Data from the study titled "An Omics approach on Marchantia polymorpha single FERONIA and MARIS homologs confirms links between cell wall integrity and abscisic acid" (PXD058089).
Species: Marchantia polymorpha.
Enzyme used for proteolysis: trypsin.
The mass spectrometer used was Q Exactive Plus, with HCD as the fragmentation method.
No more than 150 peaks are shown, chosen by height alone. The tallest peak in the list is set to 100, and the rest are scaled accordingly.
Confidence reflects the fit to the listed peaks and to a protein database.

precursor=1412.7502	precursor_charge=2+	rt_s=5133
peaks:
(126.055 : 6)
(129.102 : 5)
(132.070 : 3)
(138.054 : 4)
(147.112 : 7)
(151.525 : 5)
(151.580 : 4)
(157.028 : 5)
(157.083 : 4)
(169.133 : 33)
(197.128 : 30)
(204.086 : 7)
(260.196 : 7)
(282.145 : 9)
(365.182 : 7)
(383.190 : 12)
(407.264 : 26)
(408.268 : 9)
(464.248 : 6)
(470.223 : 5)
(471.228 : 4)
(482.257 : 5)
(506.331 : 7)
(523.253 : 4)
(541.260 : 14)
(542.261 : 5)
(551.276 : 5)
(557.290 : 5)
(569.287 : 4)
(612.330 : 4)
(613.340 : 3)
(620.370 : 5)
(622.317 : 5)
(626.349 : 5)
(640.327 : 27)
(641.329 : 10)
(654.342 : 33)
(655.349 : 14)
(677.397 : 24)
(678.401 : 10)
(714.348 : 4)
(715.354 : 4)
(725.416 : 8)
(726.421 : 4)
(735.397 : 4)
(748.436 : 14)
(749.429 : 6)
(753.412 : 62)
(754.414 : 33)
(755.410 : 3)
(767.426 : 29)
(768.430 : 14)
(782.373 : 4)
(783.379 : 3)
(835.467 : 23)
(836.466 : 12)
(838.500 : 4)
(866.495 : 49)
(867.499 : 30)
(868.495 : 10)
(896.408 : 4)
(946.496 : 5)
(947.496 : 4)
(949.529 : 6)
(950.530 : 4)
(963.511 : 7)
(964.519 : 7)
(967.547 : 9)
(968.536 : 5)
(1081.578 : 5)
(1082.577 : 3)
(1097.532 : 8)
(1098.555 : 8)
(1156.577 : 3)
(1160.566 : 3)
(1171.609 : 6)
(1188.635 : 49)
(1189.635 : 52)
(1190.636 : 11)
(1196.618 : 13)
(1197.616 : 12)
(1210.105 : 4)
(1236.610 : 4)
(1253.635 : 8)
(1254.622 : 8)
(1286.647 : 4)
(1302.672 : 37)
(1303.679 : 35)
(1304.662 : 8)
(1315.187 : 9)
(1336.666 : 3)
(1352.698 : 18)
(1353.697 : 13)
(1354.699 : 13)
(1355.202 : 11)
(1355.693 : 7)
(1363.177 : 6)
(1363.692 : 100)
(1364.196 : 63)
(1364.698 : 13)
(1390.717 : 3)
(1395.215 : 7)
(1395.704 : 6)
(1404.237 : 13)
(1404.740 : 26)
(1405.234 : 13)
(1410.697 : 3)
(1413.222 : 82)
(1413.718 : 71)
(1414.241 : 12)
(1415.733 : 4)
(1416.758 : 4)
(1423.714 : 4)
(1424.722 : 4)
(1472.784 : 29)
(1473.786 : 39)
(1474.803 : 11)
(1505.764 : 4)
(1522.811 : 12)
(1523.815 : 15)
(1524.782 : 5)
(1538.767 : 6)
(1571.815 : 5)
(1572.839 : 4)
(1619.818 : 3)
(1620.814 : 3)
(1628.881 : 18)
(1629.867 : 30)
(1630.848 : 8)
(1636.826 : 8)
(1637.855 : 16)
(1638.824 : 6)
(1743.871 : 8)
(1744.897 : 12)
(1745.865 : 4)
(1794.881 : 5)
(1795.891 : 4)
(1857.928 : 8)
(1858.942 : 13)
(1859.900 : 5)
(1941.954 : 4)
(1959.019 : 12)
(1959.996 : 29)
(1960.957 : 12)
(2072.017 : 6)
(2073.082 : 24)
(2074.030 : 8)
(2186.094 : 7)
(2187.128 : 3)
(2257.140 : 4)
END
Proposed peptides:
  VPPSTSAIITNDGVGINPQQSAGNVFLK, 0.98
Mods: none
Theoretical neutral mass: 2823.4767 Da
Precursor error: +3.2 ppm
Explained intensity: 57%
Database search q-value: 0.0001
Protein's organism: Marchantia polymorpha
Neutral mass: 2823.486 Da
Annotation:
ion	m/z
y1-H2O	129.102
y1	147.112
a2	169.133
b2	197.128
y2	260.196
int(PPS)	282.145
int(PPST)	383.190
y3	407.264
y3 isotope	408.268
b5-H2O	464.248
int(PPSTS)	470.223
b5	482.257
y4	506.331
int(PPSTSA)	541.260
int(PPSTSA) isotope	542.261
b6-H2O	551.276
int(PSTSAI)	557.290
b6	569.287
a7	612.330
y5	620.370
b7-H2O	622.317
b7	640.327
b7 isotope	641.329
y6	677.397
y6 isotope	678.401
a8	725.416
a8 isotope	726.421
b8-H2O	735.397
y7	748.436
b8	753.412
b8 isotope	754.414
y8	835.467
y8 isotope	836.466
a9	838.500
b9	866.495
b9 isotope	867.499
b9 2nd isotope	868.495
y9-NH3	946.496
y9-NH3 isotope	947.496
b10-H2O	949.529
b10-H2O isotope	950.530
y9	963.511
y9 isotope	964.519
b10	967.547
b11	1081.578
b11 isotope	1082.577
y11-NH3	1171.609
y11	1188.635
y11 isotope	1189.635
y11 2nd isotope	1190.636
b12	1196.618
b12 isotope	1197.616
b13-NH3	1236.610
b13	1253.635
y12	1302.672
y12 isotope	1303.679
b14	1352.698
b14 isotope	1353.697
b14 2nd isotope	1354.699
b14 3rd isotope	1355.693
prec-NH3++	1404.237
prec-NH3++ isotope	1404.740
prec-NH3++ 2nd isotope	1405.234
y13	1415.733
y14	1472.784
y14 isotope	1473.786
b16-NH3	1505.764
b16	1522.811
b16 isotope	1523.815
b17-NH3	1619.818
b17-NH3 isotope	1620.814
y16	1628.881
b17	1636.826
y17	1743.871
y18	1857.928
y18 isotope	1858.942
y19-NH3	1941.954
y19	1959.019
b23-H2O	2187.128